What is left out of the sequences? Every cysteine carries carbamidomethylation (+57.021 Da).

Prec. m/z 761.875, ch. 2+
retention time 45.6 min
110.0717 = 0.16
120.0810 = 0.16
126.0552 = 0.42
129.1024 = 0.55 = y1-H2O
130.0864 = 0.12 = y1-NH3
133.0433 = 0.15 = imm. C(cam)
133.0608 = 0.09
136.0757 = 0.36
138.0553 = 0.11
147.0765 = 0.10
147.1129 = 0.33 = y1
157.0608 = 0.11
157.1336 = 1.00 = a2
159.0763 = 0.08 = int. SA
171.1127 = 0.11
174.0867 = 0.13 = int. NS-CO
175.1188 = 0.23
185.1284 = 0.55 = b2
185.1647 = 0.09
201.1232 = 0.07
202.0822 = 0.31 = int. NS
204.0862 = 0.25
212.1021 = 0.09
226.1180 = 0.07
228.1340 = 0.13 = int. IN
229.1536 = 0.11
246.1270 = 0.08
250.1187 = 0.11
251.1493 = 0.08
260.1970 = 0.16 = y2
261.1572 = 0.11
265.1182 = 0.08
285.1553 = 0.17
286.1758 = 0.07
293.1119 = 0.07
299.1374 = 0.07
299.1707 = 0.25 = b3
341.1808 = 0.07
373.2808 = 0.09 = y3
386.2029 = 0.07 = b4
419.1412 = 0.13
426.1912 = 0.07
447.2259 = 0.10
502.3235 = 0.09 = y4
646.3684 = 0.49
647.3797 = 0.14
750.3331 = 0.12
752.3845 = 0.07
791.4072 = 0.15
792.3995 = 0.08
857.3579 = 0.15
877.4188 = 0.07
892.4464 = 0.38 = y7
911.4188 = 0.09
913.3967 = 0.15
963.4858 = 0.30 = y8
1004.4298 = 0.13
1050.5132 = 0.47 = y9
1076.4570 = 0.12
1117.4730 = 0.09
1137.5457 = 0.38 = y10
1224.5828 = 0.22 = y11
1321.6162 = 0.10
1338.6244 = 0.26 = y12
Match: AINSSSATCEEIIK (very high)
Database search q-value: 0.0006; Source protein: Ankyrin repeat protein 1 (GL50803_0024842, A8B3A0); Location: 1155-1168; Specificity: one end was not made by the enzyme; Stretches of unproven order: A1-I2, T8-E10

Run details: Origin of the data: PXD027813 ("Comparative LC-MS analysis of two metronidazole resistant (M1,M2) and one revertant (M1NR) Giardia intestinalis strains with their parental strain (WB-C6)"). The sample originates from Giardia lamblia ATCC 50803. Conditions of this sample: material: trophozoite cells; medium: TYI-S-33; strain: WB-C6; genotype: parental, metronidazole sensitive. Protein cleavage by trypsin. Fragmentation: HCD; instrument: Q Exactive Plus.